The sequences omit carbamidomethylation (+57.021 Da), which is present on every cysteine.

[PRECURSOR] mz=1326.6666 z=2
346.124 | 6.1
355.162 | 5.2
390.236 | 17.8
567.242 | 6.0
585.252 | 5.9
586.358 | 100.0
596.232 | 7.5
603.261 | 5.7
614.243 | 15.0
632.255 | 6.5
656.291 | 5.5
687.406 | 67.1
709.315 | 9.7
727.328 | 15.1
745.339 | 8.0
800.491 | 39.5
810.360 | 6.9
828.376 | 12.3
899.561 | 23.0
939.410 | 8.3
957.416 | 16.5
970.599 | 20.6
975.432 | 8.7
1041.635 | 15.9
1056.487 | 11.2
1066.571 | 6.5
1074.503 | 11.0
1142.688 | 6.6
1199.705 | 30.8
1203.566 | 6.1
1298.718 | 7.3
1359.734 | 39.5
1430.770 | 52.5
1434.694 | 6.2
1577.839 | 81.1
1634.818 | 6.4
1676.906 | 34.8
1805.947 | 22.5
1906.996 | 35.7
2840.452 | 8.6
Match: AATEDGSLTEVFACGTAAVITPVGSVK picked at isotope +1, probable, 90%
Formula: C114H187N29O41S
Explained intensity: 89%
Bond coverage: 16 of 26
Ion assignments: 346.12 (int(TED)) | 355.16 (b(4)-H2O) | 390.24 (y(4)) | 586.36 (y(6)) | 614.24 (b(7)-H2O) | 632.26 (b(7)) | 687.41 (y(7)) | 727.33 (b(8)-H2O) | 745.34 (b(8)) | 800.49 (y(8)) | 828.38 (b(9)-H2O) | 899.56 (y(9)) | 957.42 (b(10)-H2O) | 970.60 (y(10)) | 975.43 (b(10)) | 1041.64 (y(11)) | 1056.49 (b(11)-H2O) | 1074.50 (b(11)) | 1142.69 (y(12)) | 1199.71 (y(13)) | 1203.57 (b(12)-H2O) | 1359.73 (y(14)) | 1430.77 (y(15)) | 1577.84 (y(16)) | 1676.91 (y(17)) | 1805.95 (y(18)) | 1907.00 (y(19))

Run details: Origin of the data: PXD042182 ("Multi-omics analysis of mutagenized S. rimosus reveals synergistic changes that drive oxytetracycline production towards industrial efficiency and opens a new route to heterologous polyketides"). Taxon: Streptomyces rimosus subsp. rimosus. The sample: material: cells. Enzyme: trypsin. Instrument = Q Exactive HF. Charge deconvolution was applied to those fragments whose charge was readable.